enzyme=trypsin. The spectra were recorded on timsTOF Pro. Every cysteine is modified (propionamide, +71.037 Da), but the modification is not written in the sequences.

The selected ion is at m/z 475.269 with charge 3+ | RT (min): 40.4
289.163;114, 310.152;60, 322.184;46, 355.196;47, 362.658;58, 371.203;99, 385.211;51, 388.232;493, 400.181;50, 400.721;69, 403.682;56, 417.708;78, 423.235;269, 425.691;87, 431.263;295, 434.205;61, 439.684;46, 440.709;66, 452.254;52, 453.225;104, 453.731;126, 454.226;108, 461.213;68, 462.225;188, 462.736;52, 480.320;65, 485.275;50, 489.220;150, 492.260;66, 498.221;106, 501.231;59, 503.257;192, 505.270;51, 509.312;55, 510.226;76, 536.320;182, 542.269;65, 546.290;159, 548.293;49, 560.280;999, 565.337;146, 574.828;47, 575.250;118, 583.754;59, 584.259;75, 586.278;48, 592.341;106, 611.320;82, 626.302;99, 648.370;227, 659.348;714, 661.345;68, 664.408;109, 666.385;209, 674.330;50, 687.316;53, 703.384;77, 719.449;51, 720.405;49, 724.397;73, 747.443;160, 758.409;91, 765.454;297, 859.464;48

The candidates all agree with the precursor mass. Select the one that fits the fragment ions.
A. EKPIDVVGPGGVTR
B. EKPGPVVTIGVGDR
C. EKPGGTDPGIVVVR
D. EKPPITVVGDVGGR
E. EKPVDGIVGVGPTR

Chosen: D (EKPPITVVGDVGGR). Ion types: b and y; matched: 3 for A, 2 for B, 1 for C, 12 for D and 2 for E.

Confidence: 0.99
Fragment annotation: 289.163: y3, 355.196: b3, 371.203: y4-NH3, 388.232: y4, 452.254: b4, 503.257: y5, 542.269: y6-H2O, 560.280: y6, 565.337: b5, 574.828: y12-H2O++, 648.370: b6-H2O, 659.348: y7, 666.385: b6, 747.443: b7-H2O, 758.409: y8, 765.454: b7, 859.464: y9